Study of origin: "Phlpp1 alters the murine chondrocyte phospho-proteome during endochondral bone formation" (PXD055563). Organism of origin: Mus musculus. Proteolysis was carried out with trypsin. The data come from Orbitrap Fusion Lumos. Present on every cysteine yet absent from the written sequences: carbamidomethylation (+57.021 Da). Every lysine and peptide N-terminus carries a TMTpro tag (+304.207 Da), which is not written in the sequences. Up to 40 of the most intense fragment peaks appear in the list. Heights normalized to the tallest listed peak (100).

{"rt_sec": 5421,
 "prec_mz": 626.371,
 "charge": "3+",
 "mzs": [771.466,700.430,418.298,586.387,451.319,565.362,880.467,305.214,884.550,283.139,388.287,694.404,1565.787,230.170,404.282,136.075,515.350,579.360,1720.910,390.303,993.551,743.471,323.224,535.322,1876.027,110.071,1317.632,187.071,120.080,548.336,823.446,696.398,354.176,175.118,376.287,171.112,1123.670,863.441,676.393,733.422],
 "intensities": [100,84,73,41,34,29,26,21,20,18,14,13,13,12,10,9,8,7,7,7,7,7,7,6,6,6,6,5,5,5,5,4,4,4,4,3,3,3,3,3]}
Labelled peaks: y1 (451.319) | y2 (565.362) | y3 (694.404) | y4 (823.446) | y5 (880.467) | y6 (993.551) | b1 (418.298) | b2 (515.350) | b3 (586.387) | b4 (700.430) | b5 (771.466) | b6 (884.550) | y2-NH3 (548.336) | y3-H2O (676.393) | y5-NH3 (863.441) | a1 (390.303) | a5 (743.471) | int LG (171.112) | int GE (187.071) | int PAN (283.139) | int PANA (354.176) | tag ion (305.214)
Ranking:
1. LPANALLGEENK, probability 99%
Elemental formula: C71[13C]14H143N17[15N]4O25
Theoretical neutral mass: 1876.0915 Da
Intensity explained: 81%
Bonds covered: 11 of 11
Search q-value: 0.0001
Organism: Mus musculus
Measured neutral mass: 1876.091 Da